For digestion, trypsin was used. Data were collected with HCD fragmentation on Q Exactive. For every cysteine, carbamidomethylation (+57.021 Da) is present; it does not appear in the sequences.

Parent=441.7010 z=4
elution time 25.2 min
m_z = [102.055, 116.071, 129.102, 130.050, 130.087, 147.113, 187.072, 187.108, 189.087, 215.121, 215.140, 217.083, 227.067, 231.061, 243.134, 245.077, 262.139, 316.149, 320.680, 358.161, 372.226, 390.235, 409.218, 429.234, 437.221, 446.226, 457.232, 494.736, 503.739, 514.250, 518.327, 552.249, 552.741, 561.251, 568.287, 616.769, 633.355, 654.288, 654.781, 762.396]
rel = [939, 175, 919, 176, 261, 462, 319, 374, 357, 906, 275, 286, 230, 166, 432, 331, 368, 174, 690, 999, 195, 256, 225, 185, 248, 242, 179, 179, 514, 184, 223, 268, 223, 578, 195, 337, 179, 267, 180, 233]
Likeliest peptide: IEDVGEDDEEDKKDK, probability 99%
Mods: none
Calculated monoisotopic mass: 1762.7745 Da
Error: +0.2 ppm
Backbone bonds with an ion: 13 of 14
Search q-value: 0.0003
Stretches of unproven order: I1-E2
Annotation: imm E = 102.055, y1-H2O = 129.102, y1-NH3 = 130.087, y1 = 147.113, internal-GE = 187.072, y3-NH3 2+ = 187.108, a2 = 215.140, internal-ED-CO = 217.083, internal-ED-H2O = 227.067, internal-DD = 231.061, b2 = 243.134, internal-ED = 245.077, y2 = 262.139, b3 = 358.161, y3-H2O = 372.226, y3 = 390.235, a4 = 429.234, y7-H2O 2+ = 437.221, y7 2+ = 446.226, b4 = 457.232, y8-H2O 2+ = 494.736, y8 2+ = 503.739, b5 = 514.250, y4 = 518.327, y9-H2O 2+ = 552.249, y9-NH3 2+ = 552.741, y9 2+ = 561.251, y10-H2O 2+ = 616.769, y5 = 633.355, y11 2+ = 654.288, y6 = 762.396